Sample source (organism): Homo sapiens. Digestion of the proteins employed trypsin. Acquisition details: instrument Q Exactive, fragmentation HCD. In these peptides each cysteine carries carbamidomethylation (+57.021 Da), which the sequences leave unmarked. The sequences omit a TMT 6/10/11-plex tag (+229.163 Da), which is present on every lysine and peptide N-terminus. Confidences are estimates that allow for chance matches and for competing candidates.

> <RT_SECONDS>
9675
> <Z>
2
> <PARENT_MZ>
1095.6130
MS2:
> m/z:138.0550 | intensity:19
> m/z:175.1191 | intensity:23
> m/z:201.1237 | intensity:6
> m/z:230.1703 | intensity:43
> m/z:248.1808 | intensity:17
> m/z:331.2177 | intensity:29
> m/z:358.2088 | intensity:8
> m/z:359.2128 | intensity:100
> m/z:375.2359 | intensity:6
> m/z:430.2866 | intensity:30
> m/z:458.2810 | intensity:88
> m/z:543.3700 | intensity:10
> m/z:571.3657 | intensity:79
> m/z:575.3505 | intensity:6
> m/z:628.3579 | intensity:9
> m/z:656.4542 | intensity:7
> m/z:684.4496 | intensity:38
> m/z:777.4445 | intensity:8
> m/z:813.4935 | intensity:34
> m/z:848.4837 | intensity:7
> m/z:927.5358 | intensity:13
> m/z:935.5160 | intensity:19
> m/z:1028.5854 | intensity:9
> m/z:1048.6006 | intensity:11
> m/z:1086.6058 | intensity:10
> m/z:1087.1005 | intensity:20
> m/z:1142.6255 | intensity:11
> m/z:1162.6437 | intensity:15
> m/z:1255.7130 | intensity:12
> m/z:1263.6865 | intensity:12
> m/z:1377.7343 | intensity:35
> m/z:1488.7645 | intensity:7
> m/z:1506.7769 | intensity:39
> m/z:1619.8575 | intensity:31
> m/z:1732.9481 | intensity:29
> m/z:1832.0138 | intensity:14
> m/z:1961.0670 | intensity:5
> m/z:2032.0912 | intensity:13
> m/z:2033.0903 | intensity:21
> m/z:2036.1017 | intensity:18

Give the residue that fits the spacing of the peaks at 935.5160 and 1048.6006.
Taking the difference yields 113.0846, in agreement with leucine or isoleucine (L/I), residue mass 113.0841.

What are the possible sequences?
EVLLENTNLSATTSLSLR (very strong)

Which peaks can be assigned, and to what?
175.1191: y1; 375.2359: y3; 575.3505: y5; 777.4445: y7; 848.4837: y8; 935.5160: y9; 1048.6006: y10; 1162.6437: y11; 1263.6865: y12; 1377.7343: y13; 1506.7769: y14; 1619.8575: y15; 1732.9481: y16; 1832.0138: y17; 359.2128: b1; 458.2810: b2; 571.3657: b3; 684.4496: b4; 813.4935: b5; 927.5358: b6; 1028.5854: b7; 1142.6255: b8; 1255.7130: b9; 358.2088: y3-NH3; 1488.7645: y14-H2O; 331.2177: a1; 430.2866: a2; 543.3700: a3; 656.4542: a4; 1086.6058: p-H2O++; 1087.1005: p-NH3++; 201.1237: int. LS; 230.1703: tag ion

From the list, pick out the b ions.
b1, b2, b3, b4, b5, b6, b7, b8 and b9.